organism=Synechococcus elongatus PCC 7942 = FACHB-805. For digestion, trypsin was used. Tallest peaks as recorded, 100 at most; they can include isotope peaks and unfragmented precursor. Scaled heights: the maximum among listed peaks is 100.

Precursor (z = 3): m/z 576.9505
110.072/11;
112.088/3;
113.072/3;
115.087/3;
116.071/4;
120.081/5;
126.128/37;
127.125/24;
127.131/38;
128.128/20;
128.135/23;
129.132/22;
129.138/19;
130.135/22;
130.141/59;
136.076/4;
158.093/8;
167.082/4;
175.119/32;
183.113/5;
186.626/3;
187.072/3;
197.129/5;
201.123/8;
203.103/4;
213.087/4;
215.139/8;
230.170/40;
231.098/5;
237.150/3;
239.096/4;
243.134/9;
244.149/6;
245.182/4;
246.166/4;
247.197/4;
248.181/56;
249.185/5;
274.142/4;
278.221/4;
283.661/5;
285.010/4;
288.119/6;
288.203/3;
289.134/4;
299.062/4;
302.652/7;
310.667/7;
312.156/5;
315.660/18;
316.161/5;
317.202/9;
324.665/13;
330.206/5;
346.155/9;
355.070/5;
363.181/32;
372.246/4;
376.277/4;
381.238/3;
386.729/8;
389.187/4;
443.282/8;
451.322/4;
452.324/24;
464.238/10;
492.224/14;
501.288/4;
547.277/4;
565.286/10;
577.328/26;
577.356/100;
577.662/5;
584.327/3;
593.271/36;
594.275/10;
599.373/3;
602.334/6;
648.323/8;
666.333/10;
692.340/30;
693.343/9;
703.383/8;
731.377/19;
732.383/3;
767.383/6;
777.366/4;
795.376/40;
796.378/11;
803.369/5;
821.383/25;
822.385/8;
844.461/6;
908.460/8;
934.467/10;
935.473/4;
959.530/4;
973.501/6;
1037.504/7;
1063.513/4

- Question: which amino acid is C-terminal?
  Arginine (R)

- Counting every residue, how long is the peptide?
  Residues: 13.

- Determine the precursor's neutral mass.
  1727.830 Da = 3 × (m/z − 1.00728).

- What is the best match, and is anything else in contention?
  [TMT6plex]-SM[Oxidation]TTELEVTEGMR
Confidence: near certain

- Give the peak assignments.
  m/z 112.088: imm R-NH3
m/z 126.128: tag reporter
m/z 127.125: tag reporter
m/z 127.131: tag reporter
m/z 128.128: tag reporter
m/z 128.135: tag reporter
m/z 129.132: tag reporter
m/z 129.138: tag reporter
m/z 130.135: tag reporter
m/z 130.141: tag reporter
m/z 158.093: y1-NH3
m/z 175.119: y1
m/z 183.113: int VT-H2O
m/z 187.072: int EG
m/z 201.123: int VT
m/z 203.103: int TT
m/z 213.087: int TE-H2O
m/z 215.139: int EL-CO
m/z 230.170: intact tag
m/z 231.098: int TE
m/z 243.134: int EL
m/z 288.119: int TEG
m/z 289.134: y2-NH3
m/z 317.202: b1
m/z 346.155: y3-NH3
m/z 363.181: y3
m/z 464.238: b2
m/z 492.224: y4
m/z 501.288: b3-CH4SO
m/z 547.277: b3-H2O
m/z 565.286: b3
m/z 593.271: y5
m/z 594.275: y5 isotope
m/z 602.334: b4-CH4SO
m/z 648.323: b4-H2O
m/z 666.333: b4
m/z 692.340: y6
m/z 693.343: y6 isotope
m/z 731.377: b5-CH4SO
m/z 732.383: b5-CH4SO isotope
m/z 767.383: a5
m/z 777.366: b5-H2O
m/z 795.376: b5
m/z 796.378: b5 isotope
m/z 803.369: y7-H2O
m/z 821.383: y7
m/z 822.385: y7 isotope
m/z 844.461: b6-CH4SO
m/z 908.460: b6
m/z 934.467: y8
m/z 935.473: y8 isotope
m/z 973.501: b7-CH4SO
m/z 1037.504: b7
m/z 1063.513: y9

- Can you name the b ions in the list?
  b1, b2, b3, b4, b5, b6 and b7.

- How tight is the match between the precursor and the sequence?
  The error is +1.4 ppm relative to the theoretical m/z of 576.9497.